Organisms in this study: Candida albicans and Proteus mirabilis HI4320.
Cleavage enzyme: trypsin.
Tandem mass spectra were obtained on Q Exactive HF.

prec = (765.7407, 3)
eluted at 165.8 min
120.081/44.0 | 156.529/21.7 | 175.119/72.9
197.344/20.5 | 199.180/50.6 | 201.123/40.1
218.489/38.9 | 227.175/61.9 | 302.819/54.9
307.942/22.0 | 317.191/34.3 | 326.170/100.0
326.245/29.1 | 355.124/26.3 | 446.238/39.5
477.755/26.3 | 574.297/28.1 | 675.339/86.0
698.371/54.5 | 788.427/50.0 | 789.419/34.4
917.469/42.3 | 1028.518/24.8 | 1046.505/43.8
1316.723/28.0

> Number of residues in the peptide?
Its length is 20 residues.

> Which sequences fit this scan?
IIVEQDLPLDIEELTQEAAR (very high, 99%)

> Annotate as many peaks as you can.
- y1, 175.119
- y3, 317.191
- y4, 446.238
- y5, 574.297
- y6, 675.339
- y7, 788.427
- y8, 917.469
- y9, 1046.505
- b2, 227.175
- b3, 326.245
- b6, 698.371
- y9-H2O, 1028.518
- a2, 199.180
- internal DLP, 326.170

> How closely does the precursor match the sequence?
That is an error of -0.1 ppm, since the calculated m/z is 765.7408.